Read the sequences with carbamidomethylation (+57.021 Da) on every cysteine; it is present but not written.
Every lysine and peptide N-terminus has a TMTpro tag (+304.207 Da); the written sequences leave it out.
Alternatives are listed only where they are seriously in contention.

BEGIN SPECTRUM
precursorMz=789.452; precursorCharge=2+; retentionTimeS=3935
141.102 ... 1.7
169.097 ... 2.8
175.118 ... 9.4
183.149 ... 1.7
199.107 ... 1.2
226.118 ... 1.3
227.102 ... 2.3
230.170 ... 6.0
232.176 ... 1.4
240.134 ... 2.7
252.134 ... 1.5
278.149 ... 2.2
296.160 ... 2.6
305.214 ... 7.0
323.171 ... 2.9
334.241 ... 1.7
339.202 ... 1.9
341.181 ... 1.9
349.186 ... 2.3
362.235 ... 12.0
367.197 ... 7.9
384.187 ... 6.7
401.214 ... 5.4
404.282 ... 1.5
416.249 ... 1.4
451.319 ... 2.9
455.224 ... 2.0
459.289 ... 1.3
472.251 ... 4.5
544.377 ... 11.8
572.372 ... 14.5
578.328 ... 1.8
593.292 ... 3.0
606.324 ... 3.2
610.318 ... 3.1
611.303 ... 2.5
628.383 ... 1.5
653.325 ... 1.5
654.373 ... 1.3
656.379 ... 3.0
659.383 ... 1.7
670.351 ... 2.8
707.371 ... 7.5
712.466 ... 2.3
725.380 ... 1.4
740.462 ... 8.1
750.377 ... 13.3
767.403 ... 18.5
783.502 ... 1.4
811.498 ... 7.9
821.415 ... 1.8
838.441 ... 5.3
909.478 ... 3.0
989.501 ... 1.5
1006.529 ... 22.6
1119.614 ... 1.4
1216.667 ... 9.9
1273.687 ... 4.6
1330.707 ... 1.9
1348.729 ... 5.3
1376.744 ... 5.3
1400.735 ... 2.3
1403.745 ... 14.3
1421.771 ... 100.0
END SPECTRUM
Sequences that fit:
#1 GPLPAAPPTAPER (99%)
Elemental formula: C65[13C]7H117N17[15N]2O20 | Intensity explained: 52% | Bonds covered: 10 of 12 | Source protein: Reticulon-4 (Rtn4, Q99P72) | Protein positions: 90-102 | Order not shown by the fragments: P8-T9, P11-E12
Peak assignments: y10 = 1006.529; y7 = 767.403; b3 = 572.372; y7-NH3 = 750.377; b1 = 362.235; a3 = 544.377; y12 = 1216.667; y1 = 175.118; b5 = 740.462; int. APPT = 367.197; b6 = 811.498; intact tag = 305.214; y3-NH3 = 384.187; y3 = 401.214; y8 = 838.441; y4 = 472.251; y9 = 909.478; int. PPTAPE = 593.292; int. PA = 169.097; y6 = 670.351; int. PAA = 240.134; int. PPT = 296.160; a5 = 712.466; int. PE = 227.102; int. PPT-H2O = 278.149; y4-NH3 = 455.224; y8-NH3 = 821.415; a1 = 334.241; int. PA-CO = 141.102; y10-NH3 = 989.501; y6-NH3 = 653.325; y11 = 1119.614; a6 = 783.502; b2 = 459.289; int. PT = 199.107

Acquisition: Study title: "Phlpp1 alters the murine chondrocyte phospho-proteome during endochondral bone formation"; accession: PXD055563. This one is from Mus musculus. Recorded for this sample: material: chondrocytes; extract: total protein (unenriched); fraction: 02. Proteins were cut into peptides with trypsin. The experiment used Orbitrap Fusion Lumos as its mass spectrometer.